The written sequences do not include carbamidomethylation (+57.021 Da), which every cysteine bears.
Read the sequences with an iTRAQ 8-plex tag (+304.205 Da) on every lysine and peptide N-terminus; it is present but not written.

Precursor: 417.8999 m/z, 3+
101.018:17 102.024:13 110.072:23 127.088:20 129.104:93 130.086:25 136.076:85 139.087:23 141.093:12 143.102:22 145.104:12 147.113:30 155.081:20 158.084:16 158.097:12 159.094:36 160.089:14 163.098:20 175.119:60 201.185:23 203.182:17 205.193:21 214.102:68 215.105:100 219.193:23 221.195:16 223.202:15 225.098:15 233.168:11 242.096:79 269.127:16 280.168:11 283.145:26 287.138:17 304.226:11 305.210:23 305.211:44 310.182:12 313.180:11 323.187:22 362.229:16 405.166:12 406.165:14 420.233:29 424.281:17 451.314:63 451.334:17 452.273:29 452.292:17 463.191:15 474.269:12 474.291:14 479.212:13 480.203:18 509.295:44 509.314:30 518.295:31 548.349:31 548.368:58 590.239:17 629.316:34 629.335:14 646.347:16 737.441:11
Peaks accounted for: y1 +R 175.119 | y4 +TLE 518.295 | y5 +Q 646.347 | b1 +F 452.273 | b2 +G 509.295 | y2-NH3 287.138 | y5-NH3 629.316 | a1 424.281 | whole tag 305.210
Putative IDs:
* FGPQTLER [very likely]
PTMs: only the fixed ones | Theoretical neutral mass: 1250.6926 Da | Error: -11.7 ppm | Matched intensity: 16% | Cleavages seen: 5 of 7 | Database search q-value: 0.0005 | Protein match: Laminin subunit alpha 5 (LAMA5, A0ABI7WF80) | Protein positions: 199-206 | Species: Felis catus | Measured neutral mass: 1250.678 Da | Stretches of unproven order: T5-E7

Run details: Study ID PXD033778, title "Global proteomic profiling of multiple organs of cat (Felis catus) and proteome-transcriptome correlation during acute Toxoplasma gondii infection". Material from Felis catus was analysed. The protease used was trypsin. Data acquired on TripleTOF 5600.